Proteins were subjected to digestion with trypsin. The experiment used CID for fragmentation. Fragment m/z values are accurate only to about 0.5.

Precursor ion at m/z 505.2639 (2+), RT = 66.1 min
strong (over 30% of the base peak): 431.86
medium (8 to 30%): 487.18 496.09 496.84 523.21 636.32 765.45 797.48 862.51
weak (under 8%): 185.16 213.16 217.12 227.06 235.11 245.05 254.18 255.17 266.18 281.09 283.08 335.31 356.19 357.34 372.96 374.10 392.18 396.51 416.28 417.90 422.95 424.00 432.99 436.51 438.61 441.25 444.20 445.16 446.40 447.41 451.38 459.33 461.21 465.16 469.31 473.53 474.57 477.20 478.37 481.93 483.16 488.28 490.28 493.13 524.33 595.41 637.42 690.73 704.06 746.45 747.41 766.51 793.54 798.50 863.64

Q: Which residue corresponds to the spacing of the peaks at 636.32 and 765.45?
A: The separation is 129.13, consistent with glutamate (E) at residue mass 129.04.

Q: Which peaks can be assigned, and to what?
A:
  227.06 b2-H2O+
  245.05 b2+
  356.19 b3-H2O+
  374.10 b3+
  431.86 y8++
  487.18 b4+
  488.28 b4+ M+1
  496.09 parent-H2O++
  523.21 y5+
  524.33 y5+ M+1
  636.32 y6+
  637.42 y6+ M+1
  765.45 y7+
  766.51 y7+ M+1
  862.51 y8+
  863.64 y8+ M+1

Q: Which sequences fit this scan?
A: FPEISTTSK
Certainty: 99%

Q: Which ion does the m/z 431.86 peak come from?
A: The ion at m/z 431.86 is y8++, corresponding to the last 8 residues (PEISTTSK), charge 2+.